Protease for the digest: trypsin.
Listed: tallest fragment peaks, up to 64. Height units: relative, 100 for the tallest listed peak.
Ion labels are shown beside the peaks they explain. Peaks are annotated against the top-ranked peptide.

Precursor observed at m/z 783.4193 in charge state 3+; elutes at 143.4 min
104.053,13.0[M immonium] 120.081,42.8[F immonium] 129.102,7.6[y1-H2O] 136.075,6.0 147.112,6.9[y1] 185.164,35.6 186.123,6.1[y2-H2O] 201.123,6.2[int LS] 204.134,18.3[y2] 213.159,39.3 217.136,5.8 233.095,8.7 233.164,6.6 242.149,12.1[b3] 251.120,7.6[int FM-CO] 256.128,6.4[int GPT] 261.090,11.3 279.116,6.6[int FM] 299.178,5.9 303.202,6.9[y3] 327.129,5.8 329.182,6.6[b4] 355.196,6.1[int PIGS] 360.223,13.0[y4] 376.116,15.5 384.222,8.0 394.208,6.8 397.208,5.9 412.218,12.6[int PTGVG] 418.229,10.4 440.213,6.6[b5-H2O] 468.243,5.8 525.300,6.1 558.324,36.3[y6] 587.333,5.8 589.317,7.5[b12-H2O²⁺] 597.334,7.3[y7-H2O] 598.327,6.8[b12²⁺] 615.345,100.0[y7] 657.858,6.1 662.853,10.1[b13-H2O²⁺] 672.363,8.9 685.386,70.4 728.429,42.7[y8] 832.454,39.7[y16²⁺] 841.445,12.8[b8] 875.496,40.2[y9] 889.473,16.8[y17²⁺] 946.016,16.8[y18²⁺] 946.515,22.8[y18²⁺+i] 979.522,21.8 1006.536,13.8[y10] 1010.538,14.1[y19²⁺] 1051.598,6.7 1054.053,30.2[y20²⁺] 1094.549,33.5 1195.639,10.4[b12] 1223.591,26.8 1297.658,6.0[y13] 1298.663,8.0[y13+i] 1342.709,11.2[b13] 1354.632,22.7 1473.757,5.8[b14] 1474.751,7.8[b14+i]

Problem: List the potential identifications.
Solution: AGLSELNRPIGSFMFLGPTGVGK
Confidence: very strong
Other contenders: none

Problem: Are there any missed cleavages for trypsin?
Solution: There are none.